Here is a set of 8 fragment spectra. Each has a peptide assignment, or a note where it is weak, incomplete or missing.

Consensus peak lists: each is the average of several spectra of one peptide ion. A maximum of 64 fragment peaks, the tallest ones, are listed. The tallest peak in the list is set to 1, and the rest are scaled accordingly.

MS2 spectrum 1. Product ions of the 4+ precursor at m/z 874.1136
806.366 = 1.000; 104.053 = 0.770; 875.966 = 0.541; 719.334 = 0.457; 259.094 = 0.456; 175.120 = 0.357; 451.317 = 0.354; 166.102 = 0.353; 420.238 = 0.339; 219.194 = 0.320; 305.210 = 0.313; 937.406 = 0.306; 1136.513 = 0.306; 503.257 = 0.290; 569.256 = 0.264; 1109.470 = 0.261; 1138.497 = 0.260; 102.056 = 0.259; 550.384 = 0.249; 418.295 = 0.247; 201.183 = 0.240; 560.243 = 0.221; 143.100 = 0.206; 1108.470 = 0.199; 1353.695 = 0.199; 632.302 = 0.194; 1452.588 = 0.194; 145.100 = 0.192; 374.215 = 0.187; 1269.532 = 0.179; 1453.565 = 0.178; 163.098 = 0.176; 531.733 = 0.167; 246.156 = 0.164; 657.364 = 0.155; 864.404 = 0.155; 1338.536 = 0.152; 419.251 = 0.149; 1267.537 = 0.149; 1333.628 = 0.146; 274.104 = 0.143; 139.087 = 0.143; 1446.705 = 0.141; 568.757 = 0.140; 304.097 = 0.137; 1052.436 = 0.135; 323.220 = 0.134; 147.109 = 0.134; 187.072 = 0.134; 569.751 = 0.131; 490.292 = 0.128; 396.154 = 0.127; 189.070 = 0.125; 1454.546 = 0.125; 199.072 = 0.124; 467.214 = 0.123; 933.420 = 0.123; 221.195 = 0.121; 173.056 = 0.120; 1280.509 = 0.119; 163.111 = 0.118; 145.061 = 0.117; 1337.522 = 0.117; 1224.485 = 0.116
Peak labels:
mz,ion
104.053,imm M
719.334,y6+
175.120,y1+
305.210,tag ion
937.406,y8+
1136.513,b9+
503.257,y4+
1109.470,y10+
102.056,imm E
632.302,y5+
374.215,y3+
1453.565,y14+
246.156,y2+
1338.536,y13+
419.251,b1+
1267.537,b10+
274.104,internal GSE
304.097,internal GMD
1052.436,y9+
490.292,b2+
1454.546,y14+ isotope
933.420,b7-NH3+
1224.485,y11+
Sequence: (+304.21)-NASNDGSEGMLGAGTGMDAN(+0.98)GGN(+0.98)GN(+0.98)MSSEEQAR (likely); alternatively (+304.21)-NASN(+0.98)DGSEGMLGAGTGMDAN(+0.98)GGN(+0.98)GNMSSEEQAR (long shot)
Same sequence; the site is what is uncertain.

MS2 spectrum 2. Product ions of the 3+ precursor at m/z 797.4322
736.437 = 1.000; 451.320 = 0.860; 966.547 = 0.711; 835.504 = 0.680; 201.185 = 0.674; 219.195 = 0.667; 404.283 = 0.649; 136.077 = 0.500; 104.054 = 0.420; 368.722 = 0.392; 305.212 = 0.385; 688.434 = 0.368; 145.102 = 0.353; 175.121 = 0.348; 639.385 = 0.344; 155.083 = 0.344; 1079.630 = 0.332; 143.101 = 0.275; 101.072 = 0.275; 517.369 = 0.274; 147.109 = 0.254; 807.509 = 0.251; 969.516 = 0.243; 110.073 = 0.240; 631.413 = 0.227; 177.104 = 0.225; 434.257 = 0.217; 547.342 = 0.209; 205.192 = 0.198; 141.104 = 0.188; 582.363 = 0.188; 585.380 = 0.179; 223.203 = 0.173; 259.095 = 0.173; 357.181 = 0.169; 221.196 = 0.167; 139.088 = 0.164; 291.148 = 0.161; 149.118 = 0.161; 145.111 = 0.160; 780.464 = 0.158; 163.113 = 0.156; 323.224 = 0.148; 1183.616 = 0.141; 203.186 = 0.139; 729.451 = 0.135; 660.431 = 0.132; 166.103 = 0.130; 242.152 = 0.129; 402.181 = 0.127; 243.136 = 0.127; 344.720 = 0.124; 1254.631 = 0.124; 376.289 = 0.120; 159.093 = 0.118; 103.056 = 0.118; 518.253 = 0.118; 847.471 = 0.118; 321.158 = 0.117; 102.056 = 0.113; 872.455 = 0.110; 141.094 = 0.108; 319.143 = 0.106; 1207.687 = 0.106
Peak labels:
mz,ion
736.437,y4+
451.320,y1+
966.547,b6+
835.504,b5+
404.283,b1+
104.054,imm M
368.722,y4++
305.212,tag ion
688.434,b4+
639.385,y3+
155.083,internal PG
1079.630,b7+
101.072,imm Q
517.369,b2+
807.509,a5+
631.413,b3+
582.363,y2+
1183.616,y9+
660.431,a4+
242.152,internal IQ
376.289,a1+
847.471,y5-H2O+
102.056,imm E
319.143,internal NGF
1207.687,b8+
Sequence: (+304.21)-VINGFMIQGGGFEPGMK(+304.21) (near certain)
Elemental formula: C94[13C]14H172N26[15N]2O28S2
Cleavages seen: 12 of 16

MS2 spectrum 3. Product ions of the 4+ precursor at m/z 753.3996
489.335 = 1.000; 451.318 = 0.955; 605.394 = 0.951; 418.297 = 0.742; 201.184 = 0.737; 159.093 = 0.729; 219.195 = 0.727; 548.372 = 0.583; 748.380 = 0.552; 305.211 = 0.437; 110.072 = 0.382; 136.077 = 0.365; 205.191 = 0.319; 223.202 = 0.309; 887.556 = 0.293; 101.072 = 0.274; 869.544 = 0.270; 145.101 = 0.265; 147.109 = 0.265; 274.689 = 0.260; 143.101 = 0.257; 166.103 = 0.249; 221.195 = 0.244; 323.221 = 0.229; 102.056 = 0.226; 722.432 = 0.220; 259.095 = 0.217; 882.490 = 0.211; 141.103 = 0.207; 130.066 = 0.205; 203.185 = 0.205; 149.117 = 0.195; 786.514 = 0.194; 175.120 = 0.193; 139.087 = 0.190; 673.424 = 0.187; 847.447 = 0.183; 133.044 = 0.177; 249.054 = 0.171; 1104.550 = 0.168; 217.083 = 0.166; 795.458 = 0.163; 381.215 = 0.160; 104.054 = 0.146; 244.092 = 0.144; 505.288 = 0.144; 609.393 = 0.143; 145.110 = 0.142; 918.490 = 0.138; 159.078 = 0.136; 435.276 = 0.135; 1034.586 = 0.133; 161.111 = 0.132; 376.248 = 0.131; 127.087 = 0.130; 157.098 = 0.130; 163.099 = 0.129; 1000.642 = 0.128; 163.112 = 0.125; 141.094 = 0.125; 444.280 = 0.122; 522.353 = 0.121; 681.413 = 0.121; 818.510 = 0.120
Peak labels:
mz,ion
489.335,b2+
451.318,y1+
605.394,y3+
418.297,b1+
159.093,imm W
548.372,y2+
305.211,tag ion
887.556,b6+
869.544,b6-H2O+
274.689,y2++
102.056,imm E
786.514,b5+
673.424,b4+
133.044,imm C(cam)
1104.550,y19-NH3++
1034.586,y7+
1000.642,b7+
818.510,y5+
Sequence: (+304.21)-LAPSLTLGC(+57.02)GSWGGN(+0.98)SISENVGPK(+304.21) (very likely)
Elemental formula: C117[13C]14H212N34[15N]2O42S
Cleavages seen: 11 of 23

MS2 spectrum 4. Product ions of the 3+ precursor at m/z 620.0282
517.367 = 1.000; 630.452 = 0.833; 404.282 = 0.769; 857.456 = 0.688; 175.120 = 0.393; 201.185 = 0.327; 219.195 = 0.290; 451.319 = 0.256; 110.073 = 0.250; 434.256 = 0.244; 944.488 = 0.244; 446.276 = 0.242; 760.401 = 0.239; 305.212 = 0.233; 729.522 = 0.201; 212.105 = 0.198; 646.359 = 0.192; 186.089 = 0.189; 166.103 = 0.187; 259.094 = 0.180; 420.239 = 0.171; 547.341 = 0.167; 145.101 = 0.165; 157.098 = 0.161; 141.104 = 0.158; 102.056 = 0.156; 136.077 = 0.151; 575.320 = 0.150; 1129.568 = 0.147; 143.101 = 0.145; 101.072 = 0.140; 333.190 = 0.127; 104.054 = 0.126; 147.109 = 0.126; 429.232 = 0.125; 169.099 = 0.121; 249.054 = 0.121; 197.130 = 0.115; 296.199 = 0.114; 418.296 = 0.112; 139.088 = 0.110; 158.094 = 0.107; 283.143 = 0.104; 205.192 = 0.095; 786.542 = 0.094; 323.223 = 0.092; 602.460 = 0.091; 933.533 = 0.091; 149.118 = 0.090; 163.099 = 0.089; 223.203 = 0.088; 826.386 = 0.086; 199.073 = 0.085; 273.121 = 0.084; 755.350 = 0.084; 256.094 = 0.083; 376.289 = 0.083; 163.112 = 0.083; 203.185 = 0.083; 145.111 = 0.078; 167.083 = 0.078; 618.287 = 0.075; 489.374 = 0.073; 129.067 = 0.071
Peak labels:
mz,ion
517.367,b2+
630.452,b3+
404.282,b1+
857.456,y8+
175.120,y1+
944.488,y9+
446.276,y4+
760.401,y7+
305.212,tag ion
729.522,b4+
212.105,internal PN
646.359,y6+
186.089,internal GQ
157.098,internal VG
102.056,imm E
575.320,y5+
1129.568,y11+
101.072,imm Q
333.190,y3+
429.232,y8++
158.094,y1-NH3+
283.143,internal PNA
786.542,b5+
602.460,a3+
273.121,internal GQS
376.289,a1+
489.374,a2+
Sequence: (+304.21)-VLLVGQSPNAELSAR (near certain)
Elemental formula: C74[13C]7H140N23[15N]O25
Cleavages seen: 13 of 14

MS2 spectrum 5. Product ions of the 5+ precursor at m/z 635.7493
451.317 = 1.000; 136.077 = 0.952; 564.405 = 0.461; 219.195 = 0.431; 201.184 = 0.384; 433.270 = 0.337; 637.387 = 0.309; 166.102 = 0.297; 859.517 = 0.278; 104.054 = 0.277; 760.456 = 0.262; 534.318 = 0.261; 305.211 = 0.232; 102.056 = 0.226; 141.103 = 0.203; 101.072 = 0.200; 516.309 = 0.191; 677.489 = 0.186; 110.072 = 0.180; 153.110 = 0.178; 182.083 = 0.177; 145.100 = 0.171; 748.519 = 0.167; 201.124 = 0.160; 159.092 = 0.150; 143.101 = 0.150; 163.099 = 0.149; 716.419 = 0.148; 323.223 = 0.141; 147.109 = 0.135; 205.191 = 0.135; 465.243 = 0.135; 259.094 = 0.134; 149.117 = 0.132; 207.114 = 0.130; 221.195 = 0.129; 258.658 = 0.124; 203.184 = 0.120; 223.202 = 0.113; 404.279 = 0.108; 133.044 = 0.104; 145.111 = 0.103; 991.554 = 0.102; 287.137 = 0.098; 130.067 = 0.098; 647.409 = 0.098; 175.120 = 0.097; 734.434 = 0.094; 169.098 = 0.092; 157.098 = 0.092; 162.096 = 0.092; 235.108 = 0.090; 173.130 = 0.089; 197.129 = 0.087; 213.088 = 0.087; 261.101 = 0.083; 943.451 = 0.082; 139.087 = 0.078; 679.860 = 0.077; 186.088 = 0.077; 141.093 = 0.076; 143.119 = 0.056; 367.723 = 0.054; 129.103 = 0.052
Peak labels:
mz,ion
451.317,y1+
136.077,imm Y
564.405,y2+
433.270,b1+
534.318,b2+
305.211,tag ion
102.056,imm E
101.072,imm Q
516.309,b2-H2O+
677.489,y3+
748.519,y4+
716.419,b4-H2O+
133.044,imm C(cam)
287.137,internal TGQ
647.409,b3+
734.434,b4+
Sequence: (+304.21)-QTISLGGC(+57.02)EIYTGQLN(+0.98)GTEVALLK(+304.21) (very likely)
Elemental formula: C125[13C]14H232N34[15N]2O45S
Cleavages seen: 8 of 23

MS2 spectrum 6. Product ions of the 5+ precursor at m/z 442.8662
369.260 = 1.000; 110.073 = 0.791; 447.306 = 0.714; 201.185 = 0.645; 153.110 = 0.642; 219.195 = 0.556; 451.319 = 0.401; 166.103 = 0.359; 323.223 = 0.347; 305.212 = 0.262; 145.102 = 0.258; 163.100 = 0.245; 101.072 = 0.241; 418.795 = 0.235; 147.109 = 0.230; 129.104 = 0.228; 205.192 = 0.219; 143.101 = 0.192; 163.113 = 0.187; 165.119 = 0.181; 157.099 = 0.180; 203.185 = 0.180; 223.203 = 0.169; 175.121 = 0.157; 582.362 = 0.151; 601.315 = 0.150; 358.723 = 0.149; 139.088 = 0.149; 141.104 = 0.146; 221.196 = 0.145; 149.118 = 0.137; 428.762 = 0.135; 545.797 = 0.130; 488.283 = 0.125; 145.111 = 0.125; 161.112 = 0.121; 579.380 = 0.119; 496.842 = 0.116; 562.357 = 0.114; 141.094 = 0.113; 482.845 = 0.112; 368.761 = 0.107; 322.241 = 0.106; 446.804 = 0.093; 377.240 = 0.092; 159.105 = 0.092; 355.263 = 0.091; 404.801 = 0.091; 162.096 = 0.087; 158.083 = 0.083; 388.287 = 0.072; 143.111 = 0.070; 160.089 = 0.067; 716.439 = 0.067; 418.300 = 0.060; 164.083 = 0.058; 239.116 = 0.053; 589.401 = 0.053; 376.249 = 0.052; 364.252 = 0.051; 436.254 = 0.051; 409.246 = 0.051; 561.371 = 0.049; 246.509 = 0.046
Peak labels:
mz,ion
369.260,b1++
110.073,imm H
447.306,b3++
451.319,y1+
305.212,tag ion
101.072,imm Q
418.795,b2++
601.315,y8-NH3++
358.723,y3++
545.797,y7++
488.283,y6++
579.380,y2+
496.842,b4++
562.357,y2-NH3+
716.439,y3+
409.246,y4++
561.371,y2-H2O+
Sequence: (+304.21)-K(+304.21)VGVQN(+0.98)GTTHQK(+304.21) (near certain)
Elemental formula: C75[13C]21H164N27[15N]3O28
Cleavages seen: 10 of 11

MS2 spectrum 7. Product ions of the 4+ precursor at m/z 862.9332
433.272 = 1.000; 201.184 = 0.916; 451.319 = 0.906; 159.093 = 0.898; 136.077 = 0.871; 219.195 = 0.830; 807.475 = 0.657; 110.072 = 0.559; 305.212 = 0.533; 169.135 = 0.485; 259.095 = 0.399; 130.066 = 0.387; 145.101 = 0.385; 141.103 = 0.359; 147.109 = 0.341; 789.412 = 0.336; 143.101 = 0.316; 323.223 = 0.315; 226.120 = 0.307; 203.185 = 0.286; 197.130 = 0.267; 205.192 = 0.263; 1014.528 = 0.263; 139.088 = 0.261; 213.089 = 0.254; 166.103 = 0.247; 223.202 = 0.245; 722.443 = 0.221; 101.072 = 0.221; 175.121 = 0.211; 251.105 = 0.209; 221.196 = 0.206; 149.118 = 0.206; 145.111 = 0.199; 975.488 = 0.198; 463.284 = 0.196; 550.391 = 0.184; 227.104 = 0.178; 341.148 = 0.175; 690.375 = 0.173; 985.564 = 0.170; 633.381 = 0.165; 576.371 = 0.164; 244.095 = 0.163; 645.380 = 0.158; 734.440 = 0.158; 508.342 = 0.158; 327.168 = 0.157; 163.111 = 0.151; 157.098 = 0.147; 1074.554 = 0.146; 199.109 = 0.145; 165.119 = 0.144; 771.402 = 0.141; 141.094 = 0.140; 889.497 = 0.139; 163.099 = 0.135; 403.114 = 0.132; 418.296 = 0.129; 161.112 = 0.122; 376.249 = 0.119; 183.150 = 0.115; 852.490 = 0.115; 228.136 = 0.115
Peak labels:
mz,ion
433.272,b1+
451.319,y1+
159.093,imm W
136.077,imm Y
807.475,y5+
305.212,tag ion
789.412,b5+
226.120,internal PGA
101.072,imm Q
975.488,b6+
1074.554,b7+
771.402,b5-H2O+
852.490,y9++
Sequence: (+304.21)-QPDGSWVN(+0.98)YN(+0.98)YDWMFK(+304.21)PGAMK(+304.21) (very likely)
Elemental formula: C138[13C]21H230N35[15N]3O43S2
Cleavages seen: 7 of 20

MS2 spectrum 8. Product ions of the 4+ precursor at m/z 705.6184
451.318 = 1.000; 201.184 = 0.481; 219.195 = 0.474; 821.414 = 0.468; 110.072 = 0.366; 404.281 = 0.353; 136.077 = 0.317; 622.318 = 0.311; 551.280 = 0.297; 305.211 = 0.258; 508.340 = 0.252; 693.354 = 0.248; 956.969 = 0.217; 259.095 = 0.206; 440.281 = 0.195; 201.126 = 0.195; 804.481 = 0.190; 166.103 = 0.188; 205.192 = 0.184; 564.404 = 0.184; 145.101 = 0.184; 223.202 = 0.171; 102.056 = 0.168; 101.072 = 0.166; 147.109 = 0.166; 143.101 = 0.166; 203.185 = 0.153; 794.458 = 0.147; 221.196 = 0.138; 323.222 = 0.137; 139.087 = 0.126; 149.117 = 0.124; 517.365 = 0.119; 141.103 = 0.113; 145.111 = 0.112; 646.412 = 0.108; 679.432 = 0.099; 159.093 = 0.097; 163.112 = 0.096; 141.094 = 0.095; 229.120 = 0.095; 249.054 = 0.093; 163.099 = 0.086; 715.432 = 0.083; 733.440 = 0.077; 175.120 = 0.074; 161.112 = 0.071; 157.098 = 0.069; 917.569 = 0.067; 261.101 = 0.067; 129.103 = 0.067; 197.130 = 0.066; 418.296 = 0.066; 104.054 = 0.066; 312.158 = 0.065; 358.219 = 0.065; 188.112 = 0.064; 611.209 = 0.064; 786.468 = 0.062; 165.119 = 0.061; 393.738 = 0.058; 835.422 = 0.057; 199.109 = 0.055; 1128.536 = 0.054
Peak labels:
mz,ion
451.318,y1+
110.072,imm H
404.281,b1+
305.211,tag ion
956.969,b16++
804.481,b5+
564.404,y2+
102.056,imm E
794.458,y4+
517.365,b2+
646.412,b3+
679.432,y3+
715.432,b4-H2O+
733.440,b4+
917.569,b6+
786.468,b5-H2O+
835.422,b13++
1128.536,b19++
Sequence: (+304.21)-VLESAIAN(+0.98)AEHNDGADIDDLK(+304.21) (toss-up); alternatively (+304.21)-VLESAIANAEHN(+0.98)DGADIDDLK(+304.21) (toss-up)
Same sequence; the site is what is uncertain.

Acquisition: Source organism: Escherichia coli. Dissociation method: HCD.